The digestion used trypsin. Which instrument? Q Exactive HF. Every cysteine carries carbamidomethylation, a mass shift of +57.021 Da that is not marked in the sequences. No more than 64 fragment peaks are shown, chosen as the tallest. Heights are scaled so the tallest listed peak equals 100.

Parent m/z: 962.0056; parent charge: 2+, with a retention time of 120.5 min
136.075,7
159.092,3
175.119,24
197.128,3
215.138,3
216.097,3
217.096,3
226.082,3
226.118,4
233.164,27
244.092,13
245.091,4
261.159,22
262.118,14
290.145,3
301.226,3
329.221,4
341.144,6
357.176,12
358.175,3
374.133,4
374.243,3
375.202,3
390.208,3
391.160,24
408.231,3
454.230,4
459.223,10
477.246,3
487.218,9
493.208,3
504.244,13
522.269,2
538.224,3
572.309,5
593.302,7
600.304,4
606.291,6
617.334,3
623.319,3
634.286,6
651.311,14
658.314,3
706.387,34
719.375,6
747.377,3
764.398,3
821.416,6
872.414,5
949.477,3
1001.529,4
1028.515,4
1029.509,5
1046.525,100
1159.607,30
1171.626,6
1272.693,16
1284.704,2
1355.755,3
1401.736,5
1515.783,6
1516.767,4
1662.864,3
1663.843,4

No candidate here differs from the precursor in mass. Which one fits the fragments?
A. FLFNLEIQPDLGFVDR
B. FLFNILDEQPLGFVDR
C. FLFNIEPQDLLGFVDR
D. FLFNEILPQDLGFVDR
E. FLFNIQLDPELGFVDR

Selected: D, FLFNEILPQDLGFVDR. Matched ions (b and y): 14 for A, 10 for B, 12 for C, 17 for D and 10 for E.

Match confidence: high
Matched peaks:
- y1, 175.119
- NE-28 internal, 216.097
- NE-18 internal, 226.082
- PQ internal, 226.118
- a2, 233.164
- NE internal, 244.092
- b2, 261.159
- FN internal, 262.118
- y2, 290.145
- PQD internal, 341.144
- NEI internal, 357.176
- LFN internal, 375.202
- FNE internal, 391.160
- b3, 408.231
- LPQD internal, 454.230
- LFNE internal, 504.244
- b4, 522.269
- y5, 593.302
- a5, 623.319
- b5-17, 634.286
- b5, 651.311
- PQDLGF internal, 658.314
- y6, 706.387
- b6-17, 747.377
- b6, 764.398
- y7, 821.416
- y8, 949.477
- y9-18, 1028.515
- y9-17, 1029.509
- y9, 1046.525
- y10, 1159.607
- y11, 1272.693
- y12, 1401.736
- y13, 1515.783
- b13-18, 1516.767
- y14, 1662.864